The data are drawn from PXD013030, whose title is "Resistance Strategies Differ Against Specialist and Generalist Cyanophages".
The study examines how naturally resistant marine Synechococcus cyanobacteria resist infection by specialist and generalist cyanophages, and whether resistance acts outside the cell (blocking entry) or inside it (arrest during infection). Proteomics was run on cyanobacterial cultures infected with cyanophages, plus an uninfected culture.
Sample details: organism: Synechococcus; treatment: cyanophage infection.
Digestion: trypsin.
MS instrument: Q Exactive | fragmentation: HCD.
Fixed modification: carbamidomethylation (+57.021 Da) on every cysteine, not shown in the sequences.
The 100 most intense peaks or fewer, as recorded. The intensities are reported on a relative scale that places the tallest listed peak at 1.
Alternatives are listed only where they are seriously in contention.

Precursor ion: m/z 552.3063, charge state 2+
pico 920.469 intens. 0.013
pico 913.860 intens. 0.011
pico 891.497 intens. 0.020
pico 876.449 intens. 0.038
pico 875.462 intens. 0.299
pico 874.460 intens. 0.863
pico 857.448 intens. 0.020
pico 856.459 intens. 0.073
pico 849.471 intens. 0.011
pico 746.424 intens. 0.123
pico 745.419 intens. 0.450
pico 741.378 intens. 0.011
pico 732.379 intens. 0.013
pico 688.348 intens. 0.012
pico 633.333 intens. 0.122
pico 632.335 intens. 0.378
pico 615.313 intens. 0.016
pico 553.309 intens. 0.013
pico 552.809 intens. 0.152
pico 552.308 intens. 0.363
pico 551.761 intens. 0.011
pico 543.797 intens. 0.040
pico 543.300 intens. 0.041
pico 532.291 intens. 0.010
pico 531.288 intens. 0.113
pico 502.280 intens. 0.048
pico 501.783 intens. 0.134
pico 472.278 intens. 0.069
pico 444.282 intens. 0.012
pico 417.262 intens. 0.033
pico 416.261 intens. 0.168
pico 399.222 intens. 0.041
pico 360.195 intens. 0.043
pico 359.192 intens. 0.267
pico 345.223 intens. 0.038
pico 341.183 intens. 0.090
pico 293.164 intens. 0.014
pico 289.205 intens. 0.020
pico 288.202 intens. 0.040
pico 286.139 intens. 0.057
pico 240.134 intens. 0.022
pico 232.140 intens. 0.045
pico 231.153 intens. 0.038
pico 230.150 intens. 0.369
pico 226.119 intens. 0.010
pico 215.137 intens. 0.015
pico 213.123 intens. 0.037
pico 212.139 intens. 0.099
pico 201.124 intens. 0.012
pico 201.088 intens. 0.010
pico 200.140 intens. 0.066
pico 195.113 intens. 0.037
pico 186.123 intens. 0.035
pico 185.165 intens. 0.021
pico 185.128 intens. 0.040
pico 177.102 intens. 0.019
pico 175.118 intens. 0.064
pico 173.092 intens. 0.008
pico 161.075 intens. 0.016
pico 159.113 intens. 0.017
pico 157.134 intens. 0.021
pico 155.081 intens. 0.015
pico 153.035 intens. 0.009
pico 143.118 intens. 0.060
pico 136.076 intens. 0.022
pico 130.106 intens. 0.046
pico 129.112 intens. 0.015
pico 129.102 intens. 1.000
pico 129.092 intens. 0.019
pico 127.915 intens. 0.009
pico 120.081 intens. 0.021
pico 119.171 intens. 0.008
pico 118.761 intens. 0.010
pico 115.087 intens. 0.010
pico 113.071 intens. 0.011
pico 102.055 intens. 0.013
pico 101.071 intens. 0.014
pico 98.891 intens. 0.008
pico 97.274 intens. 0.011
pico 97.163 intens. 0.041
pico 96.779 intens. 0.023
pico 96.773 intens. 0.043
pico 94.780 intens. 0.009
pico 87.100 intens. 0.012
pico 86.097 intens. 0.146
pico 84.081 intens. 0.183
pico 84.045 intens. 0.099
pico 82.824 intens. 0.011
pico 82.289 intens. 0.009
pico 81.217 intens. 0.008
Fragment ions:
- y(1) +R, 175.118
- y(2) +G, 232.140
- y(3) +L, 345.223
- y(4) +A, 416.261
- y(5) +D, 531.288
- y(6) +T, 632.335
- y(7) +I, 745.419
- y(8) +E, 874.460
- y(9)++ +K, 501.783
- b(2) +TK, 230.150
- b(3) +E, 359.192
- b(4) +I, 472.278
- b(6) +TD, 688.348
- y(6)-NH3, 615.313
- b(2)-H2O, 212.139
- b(2)-NH3, 213.123
- b(3)-H2O, 341.183
- b(7)-H2O, 741.378
- a(4), 444.282
- p-H2O++, 543.300
- p++, 552.308
- internal AL-CO, 157.134
- internal AL, 185.128
- internal IT, 215.137
- Imm-E-H2O, 84.045
- Imm-K-NH3, 84.081
- Imm-L/I, 86.097
- Imm-E, 102.055
- Imm-R, 129.112
- Imm-L/I iso1, 87.100
- b(2) iso1, 231.153
- b(3) iso1, 360.195
- y(4) iso1, 417.262
- y(9)++ iso1, 502.280
- y(5) iso1, 532.291
- p-H2O++ iso1, 543.797
- p++ iso1, 552.809
- p++ iso2, 553.309
- y(6) iso1, 633.333
- y(7) iso1, 746.424
- y(8) iso1, 875.462
Rank 1: TKEITDALGR (99%)
Modified residues: none | Precursor error: -0.2 ppm | Cleavages seen: 9 of 9 | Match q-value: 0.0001 | Precursor neutral mass: 1102.598 Da